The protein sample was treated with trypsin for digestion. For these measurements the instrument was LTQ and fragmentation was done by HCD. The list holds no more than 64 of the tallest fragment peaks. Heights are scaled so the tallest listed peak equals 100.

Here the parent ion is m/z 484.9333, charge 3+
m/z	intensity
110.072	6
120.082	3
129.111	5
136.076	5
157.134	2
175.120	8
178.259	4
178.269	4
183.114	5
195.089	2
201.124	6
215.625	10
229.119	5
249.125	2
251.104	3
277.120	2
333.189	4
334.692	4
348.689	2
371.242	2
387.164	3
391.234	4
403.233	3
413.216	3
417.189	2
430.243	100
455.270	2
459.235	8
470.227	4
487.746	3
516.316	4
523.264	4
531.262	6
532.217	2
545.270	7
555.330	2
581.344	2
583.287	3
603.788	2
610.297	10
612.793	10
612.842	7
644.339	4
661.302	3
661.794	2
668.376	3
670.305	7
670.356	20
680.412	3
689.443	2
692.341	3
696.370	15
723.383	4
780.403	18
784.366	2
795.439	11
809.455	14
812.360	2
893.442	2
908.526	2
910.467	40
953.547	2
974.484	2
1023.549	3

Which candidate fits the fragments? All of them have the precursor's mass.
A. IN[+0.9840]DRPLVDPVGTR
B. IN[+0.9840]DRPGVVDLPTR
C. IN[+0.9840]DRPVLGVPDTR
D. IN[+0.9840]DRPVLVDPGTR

Answer: D
The b and y ions that match come to 9 for A, 6 for B, 10 for C and 16 for D.

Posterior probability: 99%
Matched peaks:
175.120: y1
201.124: a2
215.625: y4 2+
229.119: b2
333.189: y3
348.689: b6 2+
387.164: int N[+0.9840]DR
413.216: y4-NH3
430.243: y4
545.270: y5
555.330: y10 2+
612.842: y11 2+
644.339: y6
668.376: a6
670.356: y12 2+
696.370: b6
809.455: b7
908.526: b8
953.547: y9
1023.549: b9